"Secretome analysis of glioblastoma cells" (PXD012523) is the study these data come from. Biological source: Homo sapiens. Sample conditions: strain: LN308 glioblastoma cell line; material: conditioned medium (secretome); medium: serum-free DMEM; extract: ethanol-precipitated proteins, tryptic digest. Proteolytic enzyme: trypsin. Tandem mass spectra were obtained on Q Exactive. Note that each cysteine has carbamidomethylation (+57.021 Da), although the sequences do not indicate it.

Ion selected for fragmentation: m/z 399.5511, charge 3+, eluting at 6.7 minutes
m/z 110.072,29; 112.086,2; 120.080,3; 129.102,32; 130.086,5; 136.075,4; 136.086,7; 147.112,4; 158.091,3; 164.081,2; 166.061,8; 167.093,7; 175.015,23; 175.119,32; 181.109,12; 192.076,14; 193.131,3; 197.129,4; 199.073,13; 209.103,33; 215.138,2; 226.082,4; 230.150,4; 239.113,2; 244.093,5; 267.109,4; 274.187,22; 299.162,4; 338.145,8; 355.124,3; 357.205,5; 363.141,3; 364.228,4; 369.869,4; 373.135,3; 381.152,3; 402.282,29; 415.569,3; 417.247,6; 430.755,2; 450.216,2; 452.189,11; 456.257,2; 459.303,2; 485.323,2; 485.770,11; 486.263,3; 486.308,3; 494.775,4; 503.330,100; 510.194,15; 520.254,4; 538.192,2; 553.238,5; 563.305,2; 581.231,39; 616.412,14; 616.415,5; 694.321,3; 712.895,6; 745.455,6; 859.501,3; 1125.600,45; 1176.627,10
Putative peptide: AHENEITKVR
Estimated probability: 0.99
Other contenders: nothing close
Modifications: none
Molecular formula: C50H85N17O17
Protein's organism: Homo sapiens
Precursor neutral mass: 1195.631 Da
Matched peaks: 110.072 immonium H | 112.086 immonium R-NH3 | 158.091 y1-NH3 | 175.119 y1 | 181.109 a2 | 193.131 y3-NH3²⁺ | 197.129 internal IT-H2O | 209.103 b2 | 215.138 internal IT | 226.082 internal EN-H2O | 230.150 internal TK | 239.113 internal HE-CO | 244.093 internal EN | 267.109 internal HE | 274.187 y2 | 338.145 b3 | 355.124 internal ENE-H2O | 363.141 internal HEN-H2O | 364.228 y6-H2O²⁺ | 373.135 internal ENE | 381.152 internal HEN | 402.282 y3 | 452.189 b4 | 485.323 y4-H2O | 485.770 y8-H2O²⁺ | 486.263 y8-NH3²⁺ | 486.308 y4-NH3 | 494.775 y8²⁺ | 503.330 y4 | 510.194 internal HENE | 553.238 a5 | 563.305 y9²⁺ | 581.231 b5 | 616.415 y5 | 694.321 b6 | 745.455 y6 | 859.501 y7 | 1125.600 y9